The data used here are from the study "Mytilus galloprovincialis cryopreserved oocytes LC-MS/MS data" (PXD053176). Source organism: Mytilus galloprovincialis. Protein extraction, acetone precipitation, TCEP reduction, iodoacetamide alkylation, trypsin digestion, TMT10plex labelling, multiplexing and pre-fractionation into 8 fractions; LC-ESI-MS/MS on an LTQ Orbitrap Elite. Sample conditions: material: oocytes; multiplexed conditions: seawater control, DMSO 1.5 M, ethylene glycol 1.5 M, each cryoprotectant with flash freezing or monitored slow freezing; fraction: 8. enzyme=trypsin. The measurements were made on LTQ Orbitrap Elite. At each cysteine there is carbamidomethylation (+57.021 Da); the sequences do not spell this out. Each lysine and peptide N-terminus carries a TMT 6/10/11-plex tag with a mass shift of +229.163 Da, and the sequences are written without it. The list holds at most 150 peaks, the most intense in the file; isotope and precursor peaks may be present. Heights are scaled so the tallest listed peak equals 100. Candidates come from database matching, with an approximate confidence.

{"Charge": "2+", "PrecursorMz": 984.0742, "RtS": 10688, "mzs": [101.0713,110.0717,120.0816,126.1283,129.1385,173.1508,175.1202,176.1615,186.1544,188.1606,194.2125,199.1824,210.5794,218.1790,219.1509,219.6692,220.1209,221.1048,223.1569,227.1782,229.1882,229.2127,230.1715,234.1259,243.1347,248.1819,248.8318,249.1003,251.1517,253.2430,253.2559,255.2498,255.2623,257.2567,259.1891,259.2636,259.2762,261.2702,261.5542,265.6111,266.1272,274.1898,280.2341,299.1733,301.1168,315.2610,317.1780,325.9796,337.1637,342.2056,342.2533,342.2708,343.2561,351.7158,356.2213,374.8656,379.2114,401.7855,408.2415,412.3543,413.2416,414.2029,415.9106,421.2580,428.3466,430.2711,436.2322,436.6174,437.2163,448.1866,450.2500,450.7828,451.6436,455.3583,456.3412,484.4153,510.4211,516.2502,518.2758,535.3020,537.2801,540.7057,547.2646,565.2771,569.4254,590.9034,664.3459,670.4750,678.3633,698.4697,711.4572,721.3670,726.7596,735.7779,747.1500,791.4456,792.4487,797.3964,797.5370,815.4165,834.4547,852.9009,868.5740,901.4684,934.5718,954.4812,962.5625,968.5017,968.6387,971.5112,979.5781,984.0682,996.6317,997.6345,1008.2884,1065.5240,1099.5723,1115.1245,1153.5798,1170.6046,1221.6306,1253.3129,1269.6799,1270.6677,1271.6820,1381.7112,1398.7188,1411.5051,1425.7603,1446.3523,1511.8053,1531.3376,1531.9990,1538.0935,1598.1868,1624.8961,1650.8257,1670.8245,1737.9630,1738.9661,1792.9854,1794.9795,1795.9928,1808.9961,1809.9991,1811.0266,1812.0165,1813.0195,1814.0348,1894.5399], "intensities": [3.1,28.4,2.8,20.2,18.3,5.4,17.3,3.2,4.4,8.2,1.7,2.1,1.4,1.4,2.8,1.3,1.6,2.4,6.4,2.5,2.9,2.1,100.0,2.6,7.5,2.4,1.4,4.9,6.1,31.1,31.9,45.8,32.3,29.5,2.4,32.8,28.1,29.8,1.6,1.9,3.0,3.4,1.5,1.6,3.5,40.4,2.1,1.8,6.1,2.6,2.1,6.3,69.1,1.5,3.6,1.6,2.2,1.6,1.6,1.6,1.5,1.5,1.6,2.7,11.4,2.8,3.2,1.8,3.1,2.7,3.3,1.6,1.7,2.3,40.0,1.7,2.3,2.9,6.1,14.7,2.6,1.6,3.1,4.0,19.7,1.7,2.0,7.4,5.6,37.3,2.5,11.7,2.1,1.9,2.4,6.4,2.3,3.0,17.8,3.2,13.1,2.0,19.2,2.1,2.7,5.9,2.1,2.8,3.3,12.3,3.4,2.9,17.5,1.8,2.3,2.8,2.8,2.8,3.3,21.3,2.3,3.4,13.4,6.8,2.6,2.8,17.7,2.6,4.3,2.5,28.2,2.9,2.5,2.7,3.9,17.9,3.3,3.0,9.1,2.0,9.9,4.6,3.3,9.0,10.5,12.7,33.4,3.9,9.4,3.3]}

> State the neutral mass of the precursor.
Applying (m/z − 1.00728) × 2 yields 1966.134 Da.

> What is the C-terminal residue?
Arginine (R).

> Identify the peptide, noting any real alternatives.
LILEVAQHLGENFVR [0.99]

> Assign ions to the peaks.
175.1202 -> y1; 274.1898 -> y2; 421.2580 -> y3; 535.3020 -> y4; 664.3459 -> y5; 721.3670 -> y6; 834.4547 -> y7; 971.5112 -> y8; 1099.5723 -> y9; 1170.6046 -> y10; 1269.6799 -> y11; 1398.7188 -> y12; 1511.8053 -> y13; 1624.8961 -> y14; 343.2561 -> b1; 456.3412 -> b2; 569.4254 -> b3; 698.4697 -> b4; 797.5370 -> b5; 868.5740 -> b6; 996.6317 -> b7; 518.2758 -> y4-17; 954.4812 -> y8-17; 1153.5798 -> y10-17; 315.2610 -> a1; 428.3466 -> a2; 670.4750 -> a4; 968.6387 -> a7; 984.0682 -> p^2+; 199.1824 -> int. IL-28; 223.1569 -> int. HL-28; 227.1782 -> int. IL; 243.1347 -> int. LE; 251.1517 -> int. HL; 266.1272 -> int. QH; 299.1733 -> int. VAQ; 301.1168 -> int. GEN; 337.1637 -> int. AQH; 342.2056 -> int. LEV; 356.2213 -> int. ILE; 379.2114 -> int. QHL; 413.2416 -> int. LEVA; 414.2029 -> int. LGEN; 436.2322 -> int. VAQH; 437.2163 -> int. HLGE; 448.1866 -> int. GENF; 450.2500 -> int. AQHL; 101.0713 -> Imm-Q; 110.0717 -> Imm-H; 120.0816 -> Imm-F; 230.1715 -> tag ion; 126.1283 -> tag reporter; 129.1385 -> tag reporter; 997.6345 -> b7 isotope

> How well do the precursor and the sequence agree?
Calculated m/z 984.0674 implies an error of +6.9 ppm.